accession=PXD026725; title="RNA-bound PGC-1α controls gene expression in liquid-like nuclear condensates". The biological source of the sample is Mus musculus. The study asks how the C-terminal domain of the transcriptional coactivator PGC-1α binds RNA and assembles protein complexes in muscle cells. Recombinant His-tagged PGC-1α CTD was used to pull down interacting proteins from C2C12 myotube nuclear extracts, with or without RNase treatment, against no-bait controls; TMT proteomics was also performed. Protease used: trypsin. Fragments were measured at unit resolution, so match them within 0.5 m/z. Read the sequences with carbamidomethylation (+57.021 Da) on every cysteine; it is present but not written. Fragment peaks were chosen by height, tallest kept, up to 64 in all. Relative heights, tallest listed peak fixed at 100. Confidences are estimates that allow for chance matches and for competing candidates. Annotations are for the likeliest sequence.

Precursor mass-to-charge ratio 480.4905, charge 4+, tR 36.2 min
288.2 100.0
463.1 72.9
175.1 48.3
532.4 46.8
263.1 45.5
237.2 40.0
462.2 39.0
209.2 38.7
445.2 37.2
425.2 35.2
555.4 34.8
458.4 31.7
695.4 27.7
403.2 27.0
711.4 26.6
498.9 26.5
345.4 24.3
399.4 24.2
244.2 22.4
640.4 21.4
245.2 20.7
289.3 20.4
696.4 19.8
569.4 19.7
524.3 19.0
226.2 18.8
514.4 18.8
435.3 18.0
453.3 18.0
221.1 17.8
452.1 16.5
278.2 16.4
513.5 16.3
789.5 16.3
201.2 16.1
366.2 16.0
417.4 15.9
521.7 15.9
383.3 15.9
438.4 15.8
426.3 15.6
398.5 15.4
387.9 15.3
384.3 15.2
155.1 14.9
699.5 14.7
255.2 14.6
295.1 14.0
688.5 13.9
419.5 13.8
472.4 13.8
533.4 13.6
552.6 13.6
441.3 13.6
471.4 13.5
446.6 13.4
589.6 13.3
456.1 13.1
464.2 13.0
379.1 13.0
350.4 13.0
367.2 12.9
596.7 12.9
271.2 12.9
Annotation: 175.1 is y1; 209.2 is a2; 221.1 is b4^2+; 237.2 is b2; 271.2 is y2-NH3; 288.2 is y2; 366.2 is b3-H2O; 403.2 is y3; 441.3 is b4; 456.1 is b9^2+; 513.5 is b10^2+; 532.4 is y4; 533.4 is y4 13C; 569.4 is b5; 640.4 is b6 or y11^2+; 695.4 is y5; 711.4 is b7
Best candidate: HVFGQAAKADQAYEDIR
Conf.: 0.99
Competing matches: none in contention
Explained intensity: 34%
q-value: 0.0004
Protein: Coronin-6 (Coro6, Q920M5)
Position in protein: 13-29
Protein's organism: Mus musculus
Observed mass: 1917.933 Da